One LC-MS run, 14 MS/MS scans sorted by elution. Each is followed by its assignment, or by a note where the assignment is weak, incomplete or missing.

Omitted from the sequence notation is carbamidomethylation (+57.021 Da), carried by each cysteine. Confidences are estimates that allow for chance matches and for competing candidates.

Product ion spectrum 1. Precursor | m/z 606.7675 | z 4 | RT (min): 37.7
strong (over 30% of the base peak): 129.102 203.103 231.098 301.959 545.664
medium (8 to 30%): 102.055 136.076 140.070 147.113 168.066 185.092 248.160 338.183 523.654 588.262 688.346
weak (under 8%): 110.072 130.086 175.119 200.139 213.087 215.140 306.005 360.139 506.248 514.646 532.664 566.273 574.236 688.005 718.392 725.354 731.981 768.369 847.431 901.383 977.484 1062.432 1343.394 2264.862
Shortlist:
#1 TEINSDDHQHDIHNM(ox)FSNPR as its M+1 isotope (about even)
#2 TEINSDDHEHDIHNM(ox)FSNPR (less likely)
The fragments do not clearly separate these candidates.
Fragment matches under the best match: {"y1": 175.119, "y9++": 566.273, "b2": 231.098, "b2-H2O": 213.087, "a2": 203.103, "imm E": 102.055, "imm H": 110.072}

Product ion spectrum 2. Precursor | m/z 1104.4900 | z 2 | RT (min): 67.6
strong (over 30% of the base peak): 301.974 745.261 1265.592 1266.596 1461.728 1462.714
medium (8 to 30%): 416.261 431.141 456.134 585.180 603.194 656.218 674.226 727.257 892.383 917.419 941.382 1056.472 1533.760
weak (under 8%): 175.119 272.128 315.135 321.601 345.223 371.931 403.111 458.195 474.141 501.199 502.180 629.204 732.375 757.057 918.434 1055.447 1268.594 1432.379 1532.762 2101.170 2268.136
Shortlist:
#1 AGDDDEAAPVPLYCSNDAAVR as its M+2 isotope (almost certain)
Backbone bonds with an ion: 11 of 20 | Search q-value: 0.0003 | Residues whose order the peaks leave open: A1-D5, P9-V10, P11-L12, S15-D17, A19-V20
Fragment matches: {"y1": 175.119, "y3": 345.223, "y4": 416.261, "y7": 732.375, "y8": 892.383, "y9": 1055.447, "y11": 1265.592, "y13": 1461.728, "y14": 1532.762, "b5": 474.141, "b6": 603.194, "b7": 674.226, "b8": 745.261, "b10": 941.382, "b5-H2O": 456.134, "b6-H2O": 585.180, "b7-H2O": 656.218, "b8-H2O": 727.257, "int GDDD": 403.111, "int DDEA": 431.141, "y11 isotope": 1266.596, "y14 isotope": 1533.760}

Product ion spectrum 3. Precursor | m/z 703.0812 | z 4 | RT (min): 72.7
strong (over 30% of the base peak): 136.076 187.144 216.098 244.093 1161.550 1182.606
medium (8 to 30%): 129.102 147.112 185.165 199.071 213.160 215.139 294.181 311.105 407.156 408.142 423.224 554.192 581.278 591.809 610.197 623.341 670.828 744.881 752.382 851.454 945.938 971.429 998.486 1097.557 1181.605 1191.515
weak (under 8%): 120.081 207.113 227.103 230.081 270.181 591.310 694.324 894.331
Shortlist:
#1 DSSTNHDHPEISPGVYFLDHQSVAR as its M+1 isotope (less likely)
Fragment matches: {"y13++": 744.881, "b8": 894.331, "imm F": 120.081, "imm Y": 136.076}

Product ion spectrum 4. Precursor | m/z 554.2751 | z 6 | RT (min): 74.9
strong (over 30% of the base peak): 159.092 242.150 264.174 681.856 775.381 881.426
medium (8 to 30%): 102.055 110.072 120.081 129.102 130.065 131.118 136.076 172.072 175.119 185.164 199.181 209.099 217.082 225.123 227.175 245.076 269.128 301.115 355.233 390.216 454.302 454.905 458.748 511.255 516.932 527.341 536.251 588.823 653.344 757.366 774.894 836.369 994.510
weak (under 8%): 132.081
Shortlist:
#1 LQLVQTKPSSDGGSDEEWGEFLHHDPVRR as its M+1 isotope (highly likely)
Backbone bonds with an ion: 11 of 28 | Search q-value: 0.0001 | Residues whose order the peaks leave open: L1-Q2, Q5-E17, F21-L22, H24-D25, P26-R28
Fragment matches: {"y1": 175.119, "y4": 527.341, "y4++": 264.174, "y6++": 390.216, "y7++": 458.748, "y9++": 588.823, "y10++": 653.344, "y11++": 681.856, "y11+++": 454.905, "y12++": 774.894, "y12+++": 516.932, "b2": 242.150, "b3": 355.233, "b4": 454.302, "b2-NH3": 225.123, "int DE-CO": 217.082, "int DE": 245.076, "imm E": 102.055, "imm H": 110.072, "imm F": 120.081, "imm W": 159.092}

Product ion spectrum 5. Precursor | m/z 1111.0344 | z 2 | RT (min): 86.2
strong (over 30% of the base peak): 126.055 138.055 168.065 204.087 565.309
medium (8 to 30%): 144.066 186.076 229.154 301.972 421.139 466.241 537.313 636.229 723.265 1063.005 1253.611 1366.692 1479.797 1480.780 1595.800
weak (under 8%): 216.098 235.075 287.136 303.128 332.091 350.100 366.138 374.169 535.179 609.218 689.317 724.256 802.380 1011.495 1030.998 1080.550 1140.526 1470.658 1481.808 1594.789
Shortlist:
#1 LQSHVPEGYELLIDSM(ox)ANTS as its M+1 isotope (highly likely)
Backbone bonds with an ion: 8 of 19 | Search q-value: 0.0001 | Residues whose order the peaks leave open: L1-H4, P6-Y9, S15-S20
Fragment matches: {"b4": 466.241, "b5": 565.309, "b9": 1011.495, "b10": 1140.526, "b11": 1253.611, "b12": 1366.692, "b13": 1479.797, "b14": 1594.789, "y3-H2O": 303.128, "y4-H2O": 374.169, "y6-NH3": 609.218, "y7-H2O": 723.265, "y7-NH3": 724.256, "a5": 537.313, "int ANT": 287.136, "int DSM(ox)-H2O": 332.091, "int DSM(ox)": 350.100, "int DSM(ox)A": 421.139, "int PEGYEL": 689.317, "b14 isotope": 1595.800}

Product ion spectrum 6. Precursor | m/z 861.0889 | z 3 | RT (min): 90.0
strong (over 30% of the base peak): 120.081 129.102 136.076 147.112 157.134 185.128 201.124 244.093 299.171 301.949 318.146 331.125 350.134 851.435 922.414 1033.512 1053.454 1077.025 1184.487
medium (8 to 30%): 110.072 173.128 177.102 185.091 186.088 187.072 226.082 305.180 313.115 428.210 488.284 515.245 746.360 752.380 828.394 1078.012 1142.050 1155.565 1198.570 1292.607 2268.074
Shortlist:
#1 LANESPSLTDFIHGDTYSVEVGTK as its M+1 isotope (highly likely)
Backbone bonds with an ion: 8 of 23 | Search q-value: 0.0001 | Residues whose order the peaks leave open: L1-A2, P6-I12, G14-V21, G22-T23
Fragment matches: {"y1": 147.112, "y3": 305.180, "y11": 1155.565, "y12": 1292.607, "y19++": 1033.512, "y20++": 1077.025, "y22++": 1198.570, "b2": 185.128, "b3": 299.171, "b4": 428.210, "b5": 515.245, "y1-H2O": 129.102, "b17-H2O++": 922.414, "a2": 157.134, "int SL-CO": 173.128, "int SP": 185.091, "int AN": 186.088, "int SL": 201.124, "int NE-H2O": 226.082, "int NE": 244.093, "int NES-H2O": 313.115, "int NES": 331.125, "imm H": 110.072, "imm F": 120.081, "imm Y": 136.076}

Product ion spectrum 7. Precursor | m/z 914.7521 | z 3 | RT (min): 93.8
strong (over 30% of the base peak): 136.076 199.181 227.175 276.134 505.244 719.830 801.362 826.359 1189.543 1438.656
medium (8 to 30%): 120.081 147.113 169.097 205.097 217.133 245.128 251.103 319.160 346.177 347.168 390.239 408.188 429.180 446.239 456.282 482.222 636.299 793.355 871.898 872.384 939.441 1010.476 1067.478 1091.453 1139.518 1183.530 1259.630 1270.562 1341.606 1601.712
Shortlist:
#1 GFAVAIMMDTEGSEIHM(ox)GDLGGEASAK as its M+2 isotope (about even)
#2 GFAVAIM(ox)MDTEGSEIHMGDLGGEASAK as its M+2 isotope (less likely)
#3 GFAVAIMM(ox)DTEGSEIHMGDLGGEASAK as its M+2 isotope (less likely)
These differ only in where the modification sits.
Fragment matches under the best match: {"y1": 147.113, "y21++": 1091.453, "b2": 205.097, "b3": 276.134, "b5": 446.239, "imm F": 120.081}

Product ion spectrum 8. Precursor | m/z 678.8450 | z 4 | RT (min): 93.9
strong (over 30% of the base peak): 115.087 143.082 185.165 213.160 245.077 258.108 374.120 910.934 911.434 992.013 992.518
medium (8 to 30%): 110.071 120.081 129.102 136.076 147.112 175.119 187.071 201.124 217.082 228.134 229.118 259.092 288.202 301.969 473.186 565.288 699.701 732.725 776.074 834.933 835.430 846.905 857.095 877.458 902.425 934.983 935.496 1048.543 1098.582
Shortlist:
#1 AADEEVLNSLHIRPYTFSYSELR as its M+2 isotope (highly likely)
Backbone bonds with an ion: 8 of 22 | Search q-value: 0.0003 | Residues whose order the peaks leave open: E4-V6, S9-L10, H11-E21
Fragment matches: {"y1": 175.119, "y2": 288.202, "y13++": 834.933, "y15++": 934.983, "y16++": 992.013, "y17++": 1048.543, "b2": 143.082, "b3": 258.108, "a2": 115.087, "int DEE": 374.120, "int DEEV": 473.186, "imm H": 110.071, "imm F": 120.081, "imm Y": 136.076, "y13++ isotope": 835.430, "y16++ isotope": 992.518}

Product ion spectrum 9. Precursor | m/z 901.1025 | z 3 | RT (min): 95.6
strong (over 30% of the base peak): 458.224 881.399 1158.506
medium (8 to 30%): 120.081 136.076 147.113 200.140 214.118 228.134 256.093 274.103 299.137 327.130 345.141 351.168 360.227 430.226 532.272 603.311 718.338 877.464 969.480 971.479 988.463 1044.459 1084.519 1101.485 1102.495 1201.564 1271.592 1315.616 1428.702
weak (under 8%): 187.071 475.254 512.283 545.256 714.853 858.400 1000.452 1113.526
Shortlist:
#1 ADSALSDGSLANVNLIGGYYDAGDNVK as its M+2 isotope (almost certain)
Backbone bonds with an ion: 20 of 26 | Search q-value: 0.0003 | Residues whose order the peaks leave open: A1-D2, D7-A11, N25-V26
Fragment matches: {"y1": 147.113, "y3": 360.227, "y4": 475.254, "y5": 532.272, "y6": 603.311, "y7": 718.338, "y8": 881.399, "y9": 1044.459, "y10": 1101.485, "y11": 1158.506, "y12": 1271.592, "b2": 187.071, "b3": 274.103, "b4": 345.141, "b5": 458.224, "b6": 545.256, "b11": 988.463, "b12": 1102.495, "b13": 1201.564, "b14": 1315.616, "b15": 1428.702, "b3-H2O": 256.093, "b4-H2O": 327.130, "int NL-CO": 200.140, "int NV": 214.118, "int NL": 228.134, "imm Y": 136.076}

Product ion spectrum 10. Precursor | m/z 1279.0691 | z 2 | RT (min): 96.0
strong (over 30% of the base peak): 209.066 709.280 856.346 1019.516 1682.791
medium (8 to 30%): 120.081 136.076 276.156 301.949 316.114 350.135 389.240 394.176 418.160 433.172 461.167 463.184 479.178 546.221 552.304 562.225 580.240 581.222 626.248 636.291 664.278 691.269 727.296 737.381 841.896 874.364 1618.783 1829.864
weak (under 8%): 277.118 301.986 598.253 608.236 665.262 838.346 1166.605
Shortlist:
#1 EGEYFTFPGGGTM(ox)FPGGAGQYIEK as its M+1 isotope (highly likely)
Backbone bonds with an ion: 10 of 23 | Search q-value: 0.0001 | Residues whose order the peaks leave open: E1-E3, P8-F14, P15-A18, G19-Q20, E23-K24
Fragment matches: {"y2": 276.156, "y3": 389.240, "y4": 552.304, "y6": 737.381, "y10": 1019.516, "y17": 1682.791, "y17++": 841.896, "y18": 1829.864, "b3": 316.114, "b4": 479.178, "b5": 626.248, "b6": 727.296, "b7": 874.364, "y17-CH4SO": 1618.783, "b4-H2O": 461.167, "b5-H2O": 608.236, "b6-H2O": 709.280, "b7-H2O": 856.346, "a5": 598.253, "int GEY": 350.135, "imm F": 120.081, "imm Y": 136.076}

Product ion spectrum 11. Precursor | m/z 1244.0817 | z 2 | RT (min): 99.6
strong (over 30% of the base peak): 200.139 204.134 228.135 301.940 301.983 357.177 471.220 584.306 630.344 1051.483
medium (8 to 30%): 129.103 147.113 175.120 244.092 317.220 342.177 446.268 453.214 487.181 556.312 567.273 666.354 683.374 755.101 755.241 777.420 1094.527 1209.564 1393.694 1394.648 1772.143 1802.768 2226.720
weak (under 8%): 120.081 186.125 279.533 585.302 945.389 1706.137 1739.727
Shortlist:
#1 NLNEIVFM(ox)DNDLGGCFPSEIGK as its M+2 isotope (almost certain)
Backbone bonds with an ion: 12 of 21 | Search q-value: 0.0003 | Residues whose order the peaks leave open: N1-L2, F7-L12, G13-C15, P17-S18
Fragment matches: {"y1": 147.113, "y2": 204.134, "y3": 317.220, "y4": 446.268, "y6": 630.344, "y7": 777.420, "y10": 1051.483, "y16": 1802.768, "b2": 228.135, "b3": 342.177, "b4": 471.220, "b5": 584.306, "b6": 683.374, "y1-H2O": 129.103, "y2-H2O": 186.125, "b4-H2O": 453.214, "b5-NH3": 567.273, "b6-NH3": 666.354, "a2": 200.139, "a5": 556.312, "int NE": 244.092, "int LNE": 357.177, "imm F": 120.081}

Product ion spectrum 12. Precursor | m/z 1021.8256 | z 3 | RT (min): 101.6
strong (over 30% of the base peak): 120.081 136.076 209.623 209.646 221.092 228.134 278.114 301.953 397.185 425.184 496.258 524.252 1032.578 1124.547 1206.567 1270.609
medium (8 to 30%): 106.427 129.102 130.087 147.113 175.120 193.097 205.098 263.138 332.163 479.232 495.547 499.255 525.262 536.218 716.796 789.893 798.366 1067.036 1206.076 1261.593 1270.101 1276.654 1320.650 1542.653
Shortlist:
#1 GYGFVQYDTDEAAQGAIDKLNGM(ox)LLNDK as its M+1 isotope (highly likely)
Backbone bonds with an ion: 9 of 27 | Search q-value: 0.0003 | Residues whose order the peaks leave open: G1-Y2, T9-I17, D18-D27
Fragment matches: {"y1": 147.113, "y11": 1276.654, "y20++": 1067.036, "y21++": 1124.547, "y22++": 1206.076, "y23++": 1270.101, "b2": 221.092, "b3": 278.114, "b4": 425.184, "b5": 524.252, "y1-H2O": 129.102, "y1-NH3": 130.087, "y23-NH3++": 1261.593, "a2": 193.097, "a4": 397.185, "a5": 496.258, "int GF": 205.098, "int VQ": 228.134, "imm F": 120.081, "imm Y": 136.076, "y22++ isotope": 1206.567, "y23++ isotope": 1270.609}

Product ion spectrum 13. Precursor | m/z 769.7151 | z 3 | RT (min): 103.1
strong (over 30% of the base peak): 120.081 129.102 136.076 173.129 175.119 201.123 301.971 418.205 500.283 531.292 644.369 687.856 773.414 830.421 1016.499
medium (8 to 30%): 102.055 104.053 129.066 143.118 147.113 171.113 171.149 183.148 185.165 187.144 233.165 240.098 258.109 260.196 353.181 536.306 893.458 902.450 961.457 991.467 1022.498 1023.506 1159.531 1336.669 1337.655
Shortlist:
#1 KVDELSSAMESLNEELLNER as its M+1 isotope (highly likely)
Backbone bonds with an ion: 9 of 19 | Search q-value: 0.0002 | Residues whose order the peaks leave open: K1-A8, E10-L12, N18-E19
Fragment matches: {"y1": 175.119, "y3": 418.205, "y4": 531.292, "y5": 644.369, "y6": 773.414, "y7": 902.450, "y8": 1016.499, "b8": 830.421, "b9": 961.457, "b11-H2O": 1159.531, "imm E": 102.055, "imm M": 104.053}

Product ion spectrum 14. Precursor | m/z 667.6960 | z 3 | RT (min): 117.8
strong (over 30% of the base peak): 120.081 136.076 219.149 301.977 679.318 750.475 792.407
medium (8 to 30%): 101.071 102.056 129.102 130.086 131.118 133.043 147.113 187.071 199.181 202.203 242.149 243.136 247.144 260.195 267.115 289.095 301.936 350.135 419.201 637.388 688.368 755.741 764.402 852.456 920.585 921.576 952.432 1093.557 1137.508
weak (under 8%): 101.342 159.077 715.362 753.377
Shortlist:
#1 DFRPYLCQGIIYTLLK as its M+1 isotope (almost certain)
Backbone bonds with an ion: 10 of 15 | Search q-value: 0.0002 | Residues whose order the peaks leave open: D1-R3, P4-Y5, Y12-L14
Fragment matches: {"y1": 147.113, "y2": 260.195, "y5": 637.388, "y6": 750.475, "y8": 920.585, "b3": 419.201, "b5": 679.318, "b6": 792.407, "b7": 952.432, "b9": 1137.508, "y1-H2O": 129.102, "y1-NH3": 130.086, "a6": 764.402, "int CQ": 289.095, "imm Q": 101.071, "imm F": 120.081, "imm C(cam)": 133.043, "imm Y": 136.076}

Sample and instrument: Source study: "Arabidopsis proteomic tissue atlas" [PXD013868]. Source organism: Arabidopsis thaliana. Atlas of the proteome and phosphoproteome of 30 tissues of Arabidopsis thaliana Col-0, with protein complex profiling by size-exclusion chromatography in leaf, flower and root, and a seed protein chase experiment with cycloheximide or MG132 over 8 to 24 h. Each sample was deeply fractionated offline, so runs are fractions of samples. Recorded for this sample: strain: Columbia-0; genotype: wild type. The proteins underwent trypsin digestion. Acquisition details: instrument Q Exactive HF, fragmentation HCD.